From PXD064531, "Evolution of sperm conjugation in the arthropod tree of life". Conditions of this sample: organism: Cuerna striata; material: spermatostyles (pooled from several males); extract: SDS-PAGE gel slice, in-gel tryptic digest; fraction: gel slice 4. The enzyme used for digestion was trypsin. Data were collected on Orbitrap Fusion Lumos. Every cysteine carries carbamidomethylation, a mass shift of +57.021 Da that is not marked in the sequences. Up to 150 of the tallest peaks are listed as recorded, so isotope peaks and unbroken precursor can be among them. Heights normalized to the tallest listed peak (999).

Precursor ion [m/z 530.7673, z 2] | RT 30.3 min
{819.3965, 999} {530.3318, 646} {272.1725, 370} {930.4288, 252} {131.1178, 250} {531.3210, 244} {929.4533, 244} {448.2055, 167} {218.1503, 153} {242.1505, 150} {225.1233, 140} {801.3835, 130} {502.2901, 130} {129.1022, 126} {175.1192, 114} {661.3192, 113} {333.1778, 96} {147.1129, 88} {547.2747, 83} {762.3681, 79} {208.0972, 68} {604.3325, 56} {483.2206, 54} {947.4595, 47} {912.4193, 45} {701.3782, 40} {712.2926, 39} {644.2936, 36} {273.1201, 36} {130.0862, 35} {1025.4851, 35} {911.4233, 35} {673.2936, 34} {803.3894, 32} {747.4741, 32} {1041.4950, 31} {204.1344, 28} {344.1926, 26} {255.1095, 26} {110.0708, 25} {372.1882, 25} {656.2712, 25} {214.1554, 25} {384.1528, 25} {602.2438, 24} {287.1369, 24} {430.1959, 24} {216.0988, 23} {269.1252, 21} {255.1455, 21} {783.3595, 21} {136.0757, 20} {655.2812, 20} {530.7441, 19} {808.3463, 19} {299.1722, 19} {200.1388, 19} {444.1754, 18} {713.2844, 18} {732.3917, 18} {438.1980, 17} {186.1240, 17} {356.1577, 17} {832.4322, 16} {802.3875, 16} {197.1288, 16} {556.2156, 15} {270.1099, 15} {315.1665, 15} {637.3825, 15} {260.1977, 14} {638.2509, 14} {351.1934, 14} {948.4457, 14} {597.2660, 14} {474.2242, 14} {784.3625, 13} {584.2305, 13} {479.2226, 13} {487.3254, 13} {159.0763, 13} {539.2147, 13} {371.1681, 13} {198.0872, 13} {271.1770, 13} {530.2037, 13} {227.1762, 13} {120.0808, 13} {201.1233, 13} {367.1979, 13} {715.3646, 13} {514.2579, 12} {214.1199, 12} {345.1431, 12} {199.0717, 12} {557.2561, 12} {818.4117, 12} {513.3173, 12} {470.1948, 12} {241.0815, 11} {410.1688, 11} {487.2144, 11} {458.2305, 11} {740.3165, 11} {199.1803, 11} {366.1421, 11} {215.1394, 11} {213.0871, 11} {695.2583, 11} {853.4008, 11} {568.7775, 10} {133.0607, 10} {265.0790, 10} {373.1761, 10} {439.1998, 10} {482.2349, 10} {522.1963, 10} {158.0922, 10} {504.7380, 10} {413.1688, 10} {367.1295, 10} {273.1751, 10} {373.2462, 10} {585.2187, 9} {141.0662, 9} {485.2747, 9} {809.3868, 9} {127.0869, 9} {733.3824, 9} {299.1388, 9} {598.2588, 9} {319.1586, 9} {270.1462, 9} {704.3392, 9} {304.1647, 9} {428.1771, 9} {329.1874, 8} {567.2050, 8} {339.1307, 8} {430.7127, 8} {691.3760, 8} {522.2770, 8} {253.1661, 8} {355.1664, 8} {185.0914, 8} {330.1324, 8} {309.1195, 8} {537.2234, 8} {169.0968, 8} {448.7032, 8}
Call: LQGTNVDDAK, secure
Chemical formula: C43H73N13O18 | Mass error: +0.4 ppm | Cleavages seen: 9 of 9 | Source protein: Succinate--CoA ligase [ADP-forming] subunit beta, mitochondrial (g.31321, A0A1B6FWG5) | Residues: 395-404 | Observed mass: 1059.520 Da | Order not fixed by the main ion series: none
Assignments:
- 129.1022: y1-H2O
- 130.0862: y1-NH3
- 141.0662: internal GT-H2O
- 147.1129: y1
- 159.0763: internal GT
- 186.1240: internal NV-CO
- 198.0872: internal TN-H2O
- 200.1388: y2-H2O
- 201.1233: y2-NH3
- 214.1199: internal NV
- 214.1554: a2
- 216.0988: internal TN
- 218.1503: y2
- 225.1233: b2-NH3
- 242.1505: b2
- 255.1095: internal GTN-H2O
- 269.1252: internal QGT-H2O
- 271.1770: a3
- 273.1201: internal GTN
- 287.1369: internal QGT
- 299.1722: b3
- 315.1665: y3-H2O
- 330.1324: internal VDD
- 333.1778: y3
- 372.1882: internal GTNV
- 373.1761: y7-NH3++
- 430.1959: y4-H2O
- 444.1754: internal NVDD
- 448.2055: y4
- 474.2242: y9++
- 514.2579: b5
- 547.2747: y5
- 644.2936: y6-NH3
- 661.3192: y6
- 762.3681: y7
- 801.3835: y8-H2O
- 802.3875: y8-H2O 13C
- 819.3965: y8
- 930.4288: y9-NH3